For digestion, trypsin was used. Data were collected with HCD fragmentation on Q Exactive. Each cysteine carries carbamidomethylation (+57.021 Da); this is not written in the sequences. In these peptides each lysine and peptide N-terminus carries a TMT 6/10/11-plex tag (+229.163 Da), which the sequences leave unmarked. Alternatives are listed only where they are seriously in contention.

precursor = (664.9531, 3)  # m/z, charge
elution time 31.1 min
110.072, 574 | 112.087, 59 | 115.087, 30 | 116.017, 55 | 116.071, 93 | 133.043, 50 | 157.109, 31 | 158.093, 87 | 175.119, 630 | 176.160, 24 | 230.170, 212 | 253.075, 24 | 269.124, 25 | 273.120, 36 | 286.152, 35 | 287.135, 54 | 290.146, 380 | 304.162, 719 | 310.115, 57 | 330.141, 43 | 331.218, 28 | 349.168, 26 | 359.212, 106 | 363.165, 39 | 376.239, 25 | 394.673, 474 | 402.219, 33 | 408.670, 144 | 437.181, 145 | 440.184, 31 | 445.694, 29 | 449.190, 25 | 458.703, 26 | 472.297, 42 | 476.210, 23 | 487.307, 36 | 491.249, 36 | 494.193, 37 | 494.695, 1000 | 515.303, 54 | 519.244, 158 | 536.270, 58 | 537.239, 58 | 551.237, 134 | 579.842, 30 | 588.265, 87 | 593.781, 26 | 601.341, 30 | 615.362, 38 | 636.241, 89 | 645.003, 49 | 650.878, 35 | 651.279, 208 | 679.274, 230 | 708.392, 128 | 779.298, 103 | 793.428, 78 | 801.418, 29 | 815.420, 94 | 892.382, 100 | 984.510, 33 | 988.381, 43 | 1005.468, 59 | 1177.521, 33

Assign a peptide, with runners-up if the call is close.
ECCHGDLLE[+14.0157]CADDR
Match probability: 90%

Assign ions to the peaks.
110.072: Imm-H, 112.087: Imm-R-NH3, 133.043: Imm-C(cam), 157.109: y1-H2O, 158.093: y1-NH3, 175.119: y1, 230.170: cleaved tag, 273.120: y2-NH3, 290.146: y2, 310.115: y5-NH3++, 331.218: a1, 359.212: b1, 408.670: b4++, 437.181: b5++, 476.210: y4, 491.249: a2, 494.695: b6++, 519.244: b2, 551.237: b7++, 636.241: y5, 651.279: a3, 679.274: b3, 779.298: y6, 892.382: y7, 988.381: b6, 1005.468: y8, 1177.521: y10

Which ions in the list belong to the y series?
y1, y2, y4, y5, y6, y7, y8 and y10.

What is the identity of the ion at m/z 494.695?
Peak at m/z 494.695, assigned b6++: the first 6 residues (ECCHGD), charge 2+.